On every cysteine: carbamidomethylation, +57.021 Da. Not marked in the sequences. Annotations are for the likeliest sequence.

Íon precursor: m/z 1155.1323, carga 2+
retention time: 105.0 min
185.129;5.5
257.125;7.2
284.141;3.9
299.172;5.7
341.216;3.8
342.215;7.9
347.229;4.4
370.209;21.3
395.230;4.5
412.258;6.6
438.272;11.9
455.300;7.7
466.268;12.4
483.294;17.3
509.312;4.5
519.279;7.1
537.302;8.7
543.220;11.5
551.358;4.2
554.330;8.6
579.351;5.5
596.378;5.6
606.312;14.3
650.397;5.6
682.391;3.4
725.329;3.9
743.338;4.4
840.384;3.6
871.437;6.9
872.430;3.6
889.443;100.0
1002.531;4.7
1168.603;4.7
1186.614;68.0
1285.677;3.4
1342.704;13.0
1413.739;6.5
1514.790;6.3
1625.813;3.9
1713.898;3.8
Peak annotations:
y3 +SLK	347.23
y5 +GD	519.28
y6 +S	606.31
y8 +PW	889.44
y9 +I	1002.53
y11 +PS	1186.61
y12 +V	1285.68
y13 +G	1342.70
y14 +A	1413.74
y15 +T	1514.79
y17 +AQ	1713.90
b2 +IA	185.13
b4 +AN	370.21
b5 +I	483.29
b6 +L	596.38
y8-H2O	871.44
y11-H2O	1168.60
y16-NH3	1625.81
b5-NH3	466.27
b6-NH3	579.35
a4	342.22
a5	455.30
internal AAN	257.13
internal PW	284.14
internal ANI	299.17
internal NIL	341.22
internal PSIP	395.23
internal ANIL	412.26
internal PWSGD	543.22
Suggested sequence: IAANILAQTAGVPSIPWSGDSLK, 99%
Chemical formula: C104H169N27O32; Precursor mass error: +3.2 ppm; Intensity explained: 86%; Bonds covered: 14 of 22; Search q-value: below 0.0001; Order not fixed by the main ion series: I1-A2, A3-N4, A7-Q8, P13-S14, P16-W17, G19-D20, S21-K23

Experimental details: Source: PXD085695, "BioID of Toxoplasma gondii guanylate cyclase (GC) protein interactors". Sample from Toxoplasma gondii RH. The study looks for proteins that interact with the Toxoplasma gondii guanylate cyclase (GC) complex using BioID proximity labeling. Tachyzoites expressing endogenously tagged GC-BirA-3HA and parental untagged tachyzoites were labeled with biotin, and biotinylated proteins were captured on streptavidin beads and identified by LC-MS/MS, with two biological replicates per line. Conditions of this sample: strain: RH; material: tachyzoites (purified from human foreskin fibroblasts); treatment: biotin 160 µM; time: 18 h; medium: D10 medium on human foreskin fibroblasts; extract: streptavidin pull-down of biotinylated proteins, on-bead trypsin digest. Proteins were cut into peptides with trypsin. The instrument used was Q Exactive.